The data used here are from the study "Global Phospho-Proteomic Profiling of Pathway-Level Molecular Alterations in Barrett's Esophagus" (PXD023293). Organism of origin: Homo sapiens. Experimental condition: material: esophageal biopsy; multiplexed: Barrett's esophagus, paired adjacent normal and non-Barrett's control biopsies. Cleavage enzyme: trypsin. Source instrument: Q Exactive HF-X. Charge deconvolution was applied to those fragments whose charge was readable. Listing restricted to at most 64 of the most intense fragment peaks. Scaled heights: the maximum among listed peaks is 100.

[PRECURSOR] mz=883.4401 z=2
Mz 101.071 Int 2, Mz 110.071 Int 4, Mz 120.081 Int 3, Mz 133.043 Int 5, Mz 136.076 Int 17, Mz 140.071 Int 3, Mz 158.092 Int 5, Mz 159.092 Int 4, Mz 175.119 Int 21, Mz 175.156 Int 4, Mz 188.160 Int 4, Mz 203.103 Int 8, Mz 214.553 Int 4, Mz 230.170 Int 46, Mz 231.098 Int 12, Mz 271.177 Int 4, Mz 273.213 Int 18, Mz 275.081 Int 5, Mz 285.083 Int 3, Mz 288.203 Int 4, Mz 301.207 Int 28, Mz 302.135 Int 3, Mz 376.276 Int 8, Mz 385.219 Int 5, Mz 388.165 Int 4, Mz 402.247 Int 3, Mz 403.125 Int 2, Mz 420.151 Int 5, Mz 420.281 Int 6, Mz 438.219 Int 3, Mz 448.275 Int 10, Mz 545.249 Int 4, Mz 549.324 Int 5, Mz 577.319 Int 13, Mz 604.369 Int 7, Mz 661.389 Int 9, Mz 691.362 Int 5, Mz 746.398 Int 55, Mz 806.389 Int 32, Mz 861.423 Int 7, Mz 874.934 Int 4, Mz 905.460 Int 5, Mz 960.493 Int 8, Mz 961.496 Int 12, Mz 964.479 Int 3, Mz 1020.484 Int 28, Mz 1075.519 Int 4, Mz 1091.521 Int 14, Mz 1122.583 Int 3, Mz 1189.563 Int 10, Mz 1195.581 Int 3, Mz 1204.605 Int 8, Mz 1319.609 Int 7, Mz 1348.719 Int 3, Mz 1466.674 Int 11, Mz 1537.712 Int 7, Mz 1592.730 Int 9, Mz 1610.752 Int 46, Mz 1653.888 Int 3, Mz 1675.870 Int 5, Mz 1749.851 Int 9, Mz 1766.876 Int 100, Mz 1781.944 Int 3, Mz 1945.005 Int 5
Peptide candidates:
* [TMT6plex]-AFENDVDALC[Carbamidomethyl]NLR (confidence 99%)
Elemental formula: C72[13C]4H121N20[15N]O25S; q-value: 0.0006; Source protein: Propionyl-CoA carboxylase beta chain, mitochondrial (PCCB, P05166); Location: 260-272; Organism: Homo sapiens; Precursor neutral mass: 1764.866 Da; Order not fixed by the main ion series: none
Peak assignments: [(175.12, "y1"), (288.20, "y2"), (402.25, "y3"), (746.40, "y6"), (861.42, "y7"), (960.49, "y8"), (1075.52, "y9"), (1189.56, "y10"), (301.21, "b1"), (448.28, "b2"), (577.32, "b3"), (691.36, "b4"), (806.39, "b5"), (905.46, "b6"), (1020.48, "b7"), (1091.52, "b8"), (1204.61, "b9"), (158.09, "y1-17"), (271.18, "y2-17"), (385.22, "y3-17"), (545.25, "y4-17"), (273.21, "a1"), (420.28, "a2"), (549.32, "a3"), (874.93, "parent-17(2+)"), (275.08, "C[Carbamidomethyl]N internal"), (388.17, "LC[Carbamidomethyl]N internal"), (120.08, "imm F"), (133.04, "imm C(cam)"), (230.17, "whole tag")]